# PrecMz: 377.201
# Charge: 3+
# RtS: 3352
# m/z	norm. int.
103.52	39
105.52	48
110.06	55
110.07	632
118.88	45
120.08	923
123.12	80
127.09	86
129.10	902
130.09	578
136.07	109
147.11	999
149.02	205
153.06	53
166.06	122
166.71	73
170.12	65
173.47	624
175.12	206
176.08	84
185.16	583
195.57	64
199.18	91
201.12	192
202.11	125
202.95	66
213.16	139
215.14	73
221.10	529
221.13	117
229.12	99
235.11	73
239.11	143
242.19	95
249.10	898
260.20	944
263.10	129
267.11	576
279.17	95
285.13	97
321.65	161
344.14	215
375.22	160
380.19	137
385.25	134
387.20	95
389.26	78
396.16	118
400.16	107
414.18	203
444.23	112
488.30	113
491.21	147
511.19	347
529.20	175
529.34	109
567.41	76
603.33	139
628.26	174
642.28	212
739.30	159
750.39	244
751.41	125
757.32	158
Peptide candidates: {"IEHFDLDLK": "99%"}
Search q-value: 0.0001
Protein: Aminopeptidase B (H4Q32_023430, A0ABQ8M8J3)
Residues: 26-34
Protein's organism: Labeo rohita
Neutral mass: 1128.581 Da
Residues whose order the peaks leave open: I1-E2
Peak annotations:
y1 +K: 147.11
y2 +L: 260.20
y3 +D: 375.22
y4 +L: 488.30
y5 +D: 603.33
y6 +F: 750.39
y7++ +H: 444.23
b3 +IEH: 380.19
b5 +FD: 642.28
b5++: 321.65
y1-H2O: 129.10
y1-NH3: 130.09
y2-H2O: 242.19
a2: 215.14
int DLD: 344.14
int EHF-H2O: 396.16
int HFD: 400.16
int EHF: 414.18
int FDLD: 491.21
int EHFD: 529.20
H immonium: 110.07
F immonium: 120.08

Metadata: Biological source: Labeo rohita. Conditions of this sample: material: intestine tissue; treatment: vehicle (PBS injection); time: 48 hours post infection. Proteins were proteolysed with trypsin. These are HCD spectra acquired on Orbitrap Fusion.